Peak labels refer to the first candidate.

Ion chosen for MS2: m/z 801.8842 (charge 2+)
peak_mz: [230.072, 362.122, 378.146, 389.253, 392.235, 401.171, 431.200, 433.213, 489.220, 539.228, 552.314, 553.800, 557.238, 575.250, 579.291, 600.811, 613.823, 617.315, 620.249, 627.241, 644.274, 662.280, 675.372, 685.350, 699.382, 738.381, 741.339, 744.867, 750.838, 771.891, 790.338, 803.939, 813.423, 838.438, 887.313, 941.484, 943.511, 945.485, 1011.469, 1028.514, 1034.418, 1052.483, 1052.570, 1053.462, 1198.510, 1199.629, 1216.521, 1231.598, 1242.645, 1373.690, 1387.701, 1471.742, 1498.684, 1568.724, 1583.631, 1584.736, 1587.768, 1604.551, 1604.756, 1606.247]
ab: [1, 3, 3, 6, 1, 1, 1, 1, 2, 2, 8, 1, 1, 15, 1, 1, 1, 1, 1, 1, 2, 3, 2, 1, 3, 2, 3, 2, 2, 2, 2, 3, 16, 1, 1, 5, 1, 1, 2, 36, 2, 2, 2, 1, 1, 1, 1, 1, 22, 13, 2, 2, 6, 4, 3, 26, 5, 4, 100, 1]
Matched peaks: 389.253 (y3+ +TLR), 552.314 (y4+ +Y), 699.382 (y5+ +F), 813.423 (y6+ +N), 941.484 (y7+ +Q), 1028.514 (y8+ +S), 1242.645 (y9+ +K(+86.04)), 1373.690 (y10+ +M), 575.250 (b4+), 662.280 (b5+ +S), 790.338 (b6+ +Q), 557.238 (b4-H2O+), 644.274 (b5-H2O+), 1034.418 (b8-NH3+), 433.213 (int. MK(+86.04)S)
Call: DNMK(+86.04)SQNFYTLR
Confidence: very likely, 90%
Alternatives: none close
Molecular formula: C69H107N19O23S
Error: +1.9 ppm
Explained intensity: 40%
Cleavages seen: 8 of 11
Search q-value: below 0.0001
Residues whose order the peaks leave open: D1-N2, T10-R12

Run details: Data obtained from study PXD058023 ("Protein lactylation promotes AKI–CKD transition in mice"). Source organism: Mus musculus. The study asks whether protein lactylation drives the transition from acute kidney injury to chronic kidney disease in mice. Severe and moderate ischemic AKI models (35 or 25 min bilateral renal ischemia) were compared, and the lactylome of kidney tissue was profiled over time after injury. Conditions of this sample: material: kidney. Protease for the digest: trypsin. For these measurements the instrument was timsTOF Pro. Fragments with a clear isotope pattern were recalculated as singly charged ions.